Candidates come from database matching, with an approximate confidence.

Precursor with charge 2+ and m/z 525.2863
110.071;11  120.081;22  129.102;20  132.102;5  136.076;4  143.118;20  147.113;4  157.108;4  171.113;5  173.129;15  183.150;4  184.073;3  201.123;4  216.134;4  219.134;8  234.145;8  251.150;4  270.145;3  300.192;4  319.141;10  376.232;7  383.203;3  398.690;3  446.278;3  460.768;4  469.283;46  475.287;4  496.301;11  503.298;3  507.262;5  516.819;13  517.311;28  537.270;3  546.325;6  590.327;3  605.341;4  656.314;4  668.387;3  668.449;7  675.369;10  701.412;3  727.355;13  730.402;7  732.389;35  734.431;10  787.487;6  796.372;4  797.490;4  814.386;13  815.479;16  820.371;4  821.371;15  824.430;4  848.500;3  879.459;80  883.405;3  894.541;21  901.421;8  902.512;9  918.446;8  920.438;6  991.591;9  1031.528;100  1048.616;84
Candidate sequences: {"AVFGEATNLK": 0.99}
Modifications: none; Molecular formula: C47H76N12O15; Calculated monoisotopic mass: 1048.5553 Da; Precursor mass error: +2.6 ppm; Explained intensity: 26%; Protein: DENN domain-containing protein 4C (DENND4C, Q5VZ89); Protein positions: 1018-1027; Protein's organism: Homo sapiens; Observed mass: 1048.558 Da
Explained peaks:
879.46  y8
732.39  y7
120.08  immonium F
129.10  y1-18
143.12  a2
675.37  y6
546.33  y5
171.11  b2
475.29  y4
147.11  y1
Looks chimeric with: RPELVRPAL (2+), giving y1 132.10, y3 300.19, b3 383.20, y6 668.45, y7 797.49, y8 894.54

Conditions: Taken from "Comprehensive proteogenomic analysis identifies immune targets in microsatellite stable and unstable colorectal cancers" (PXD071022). In terms of species, the sample is from Homo sapiens. Sample conditions: material: primary tumor tissue (colon); clinical group: gastrointestinal stromal tumor; extract: HLA class I peptides (W6/32 immunoprecipitation). Measurement was carried out with no protease digestion. For these measurements the instrument was Orbitrap Ascend.